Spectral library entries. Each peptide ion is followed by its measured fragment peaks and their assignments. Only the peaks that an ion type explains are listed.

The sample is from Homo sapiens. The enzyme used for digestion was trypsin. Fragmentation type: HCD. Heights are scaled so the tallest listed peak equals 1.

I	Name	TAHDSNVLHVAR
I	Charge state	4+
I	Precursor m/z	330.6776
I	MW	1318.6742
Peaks
  pic 110.072 intensité 1.00 immonium H
  pic 145.097 intensité 0.04 a2
  pic 158.093 intensité 0.07 y1-NH3
  pic 175.119 intensité 0.85 y1
  pic 181.109 intensité 0.16 int AH-CO
  pic 202.083 intensité 0.06 int SN
  pic 209.104 intensité 0.33 int AH
  pic 209.140 intensité 0.07 int HV-CO
  pic 223.156 intensité 0.04 int LH-CO
  pic 229.130 intensité 0.04 y2-NH3
  pic 237.135 intensité 0.09 int HV
  pic 241.646 intensité 0.48 y4^2
  pic 246.156 intensité 0.26 y2
  pic 251.151 intensité 0.09 int LH
  pic 253.094 intensité 0.15 int HD
  pic 292.141 intensité 0.04 b3-H2O
  pic 298.187 intensité 0.23 y5^2
  pic 310.151 intensité 0.04 b3
  pic 317.109 intensité 0.05 int DSN
  pic 324.131 intensité 0.05 int AHD
  pic 345.225 intensité 0.56 y3
  pic 347.722 intensité 0.07 y6^2
  pic 350.219 intensité 0.04 int VLH
  pic 383.204 intensité 0.12 y10^3
  pic 406.882 intensité 0.07 y11^3
  pic 407.167 intensité 0.04 b4-H2O
  pic 416.177 intensité 0.04 int DSNV
  pic 454.168 intensité 0.07 int HDSN
  pic 465.258 intensité 0.05 y4-NH3
  pic 482.284 intensité 0.75 y4
  pic 497.260 intensité 0.05 y9-NH3^2
  pic 505.772 intensité 0.07 y9^2
  pic 512.211 intensité 0.04 b5
  pic 595.368 intensité 0.28 y5
  pic 608.243 intensité 0.05 b6-H2O
  pic 626.255 intensité 0.04 b6
  pic 694.436 intensité 0.05 y6
Certainty: 0.99